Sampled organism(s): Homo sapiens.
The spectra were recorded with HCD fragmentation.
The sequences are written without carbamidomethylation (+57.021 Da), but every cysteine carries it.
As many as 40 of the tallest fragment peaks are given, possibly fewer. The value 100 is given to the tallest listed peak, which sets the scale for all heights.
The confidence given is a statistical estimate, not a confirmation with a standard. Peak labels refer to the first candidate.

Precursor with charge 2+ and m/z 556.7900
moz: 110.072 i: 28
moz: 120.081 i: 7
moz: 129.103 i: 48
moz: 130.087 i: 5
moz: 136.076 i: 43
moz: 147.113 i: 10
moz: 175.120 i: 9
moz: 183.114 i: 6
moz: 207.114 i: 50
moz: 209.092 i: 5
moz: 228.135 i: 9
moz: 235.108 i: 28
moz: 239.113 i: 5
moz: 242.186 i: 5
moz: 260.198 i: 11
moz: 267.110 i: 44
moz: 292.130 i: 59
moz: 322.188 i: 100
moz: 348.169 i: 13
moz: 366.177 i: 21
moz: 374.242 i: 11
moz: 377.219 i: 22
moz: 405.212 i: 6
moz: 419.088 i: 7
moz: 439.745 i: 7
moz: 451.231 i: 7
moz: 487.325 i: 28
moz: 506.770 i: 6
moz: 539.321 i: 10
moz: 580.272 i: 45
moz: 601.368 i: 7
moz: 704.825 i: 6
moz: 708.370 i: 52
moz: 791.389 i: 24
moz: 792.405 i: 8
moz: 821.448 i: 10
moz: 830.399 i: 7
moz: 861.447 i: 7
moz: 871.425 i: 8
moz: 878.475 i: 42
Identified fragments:
* 322.188 = y2
* 292.130 = b3
* 708.370 = y5
* 207.114 = a2
* 580.272 = y4
* 136.076 = imm. Y
* 878.475 = y7
* 235.108 = b2
* 791.389 = b7
* 377.219 = a4
* 821.448 = y6
* 175.120 = y1
* 861.447 = y7-NH3
* 120.081 = imm. F
* 451.231 = y3
* 439.745 = y7++
* 405.212 = b4
* 242.186 = internal LK
First choice: YAGLKEEFR (99%)
Formula: C51H77N13O15; Calculated mass: 1111.5662 Da; Precursor mass error: -0.7 ppm; Source protein: Glutathione S-transferase omega-1 (GSTO1, P78417); Position in protein: 139-147; Organism: Homo sapiens; Measured neutral mass: 1111.565 Da; Stretches of unproven order: Y1-A2